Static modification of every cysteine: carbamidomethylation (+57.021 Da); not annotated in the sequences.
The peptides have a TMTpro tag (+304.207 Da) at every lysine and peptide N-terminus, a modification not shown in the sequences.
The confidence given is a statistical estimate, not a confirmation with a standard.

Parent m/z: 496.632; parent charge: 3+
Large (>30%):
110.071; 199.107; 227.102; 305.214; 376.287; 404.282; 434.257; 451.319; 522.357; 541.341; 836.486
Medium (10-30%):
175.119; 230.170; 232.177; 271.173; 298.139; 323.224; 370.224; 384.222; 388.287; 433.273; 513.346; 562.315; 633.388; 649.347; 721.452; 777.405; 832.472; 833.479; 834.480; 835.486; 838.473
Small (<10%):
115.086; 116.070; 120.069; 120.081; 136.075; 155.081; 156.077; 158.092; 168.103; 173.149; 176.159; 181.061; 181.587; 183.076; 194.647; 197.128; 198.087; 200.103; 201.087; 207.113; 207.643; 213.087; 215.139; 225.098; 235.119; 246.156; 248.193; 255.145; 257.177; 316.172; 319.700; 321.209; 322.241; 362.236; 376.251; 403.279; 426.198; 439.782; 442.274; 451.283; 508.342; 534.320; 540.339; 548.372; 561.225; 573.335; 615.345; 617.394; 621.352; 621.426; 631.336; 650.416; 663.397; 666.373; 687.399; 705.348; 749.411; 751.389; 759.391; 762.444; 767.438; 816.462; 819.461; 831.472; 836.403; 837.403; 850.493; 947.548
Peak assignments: 451.319: y1 +K, 522.357: y2 +A, 650.416: y3 +Q, 721.452: y4 +A, 850.493: y5 +E, 947.548: y6 +P, 404.282: b1 +V, 541.341: b2 +H, 271.173: b2²⁺, 319.700: b3²⁺ +P, 767.438: b4 +E, 384.222: b4²⁺, 838.473: b5 +A, 633.388: y3-NH3, 376.287: a1, 513.346: a2, 183.076: int(EA-H2O), 199.107: int(PE-CO), 200.103: int(AQ), 201.087: int(EA), 227.102: int(PE), 235.119: int(HP), 298.139: int(PEA), 426.198: int(PEAQ), 110.071: immonium H, 305.214: tag ion
Sequences that fit:
  VHPEAQAK: 99%
Theoretical neutral mass: 1486.8753 Da; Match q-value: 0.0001; Source protein: Proteasome activator complex subunit 1 (Psme1, P97371); Position in protein: 6-13; Observed mass: 1486.874 Da; Order not shown by the fragments: none

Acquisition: Source organism: Mus musculus. Sample conditions: material: chondrocytes; extract: total protein (unenriched); fraction: 04. Enzyme used for proteolysis: trypsin. Which instrument? Orbitrap Fusion Lumos.